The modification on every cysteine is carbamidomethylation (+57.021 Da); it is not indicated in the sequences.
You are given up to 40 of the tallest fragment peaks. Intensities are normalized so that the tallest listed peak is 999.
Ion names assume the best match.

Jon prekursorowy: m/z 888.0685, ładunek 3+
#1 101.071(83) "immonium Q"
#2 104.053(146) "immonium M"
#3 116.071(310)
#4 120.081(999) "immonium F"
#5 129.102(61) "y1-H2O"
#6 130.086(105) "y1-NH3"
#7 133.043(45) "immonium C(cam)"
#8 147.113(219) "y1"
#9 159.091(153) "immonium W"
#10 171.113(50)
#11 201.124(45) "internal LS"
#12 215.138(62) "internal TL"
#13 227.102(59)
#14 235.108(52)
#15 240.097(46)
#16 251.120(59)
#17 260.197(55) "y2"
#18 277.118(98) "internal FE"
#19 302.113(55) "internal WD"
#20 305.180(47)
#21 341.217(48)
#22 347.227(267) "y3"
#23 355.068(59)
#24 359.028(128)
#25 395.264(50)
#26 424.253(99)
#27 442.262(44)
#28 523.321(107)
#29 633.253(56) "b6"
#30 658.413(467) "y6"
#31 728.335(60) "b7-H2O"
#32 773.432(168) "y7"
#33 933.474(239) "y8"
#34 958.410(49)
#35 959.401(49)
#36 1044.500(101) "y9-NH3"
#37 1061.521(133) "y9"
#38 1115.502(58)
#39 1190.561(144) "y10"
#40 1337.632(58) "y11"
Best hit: MDGTLDIWDFMFEQCDPTLSLK (probable)
Formula: C118H176N26O38S3; Mass error: +1.3 ppm; From protein: Dynein axonemal intermediate chain 2 (DNAI2, Q9GZS0); Protein positions: 428-449; Residues whose order the peaks leave open: M1-D6, I7-M11, P17-L19

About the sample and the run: The sample was prepared from Homo sapiens. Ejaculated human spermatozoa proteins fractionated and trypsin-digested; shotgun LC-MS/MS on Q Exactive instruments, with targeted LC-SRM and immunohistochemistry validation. Experimental condition: material: ejaculated spermatozoa. The digest was prepared with trypsin. Which fragmentation method? HCD.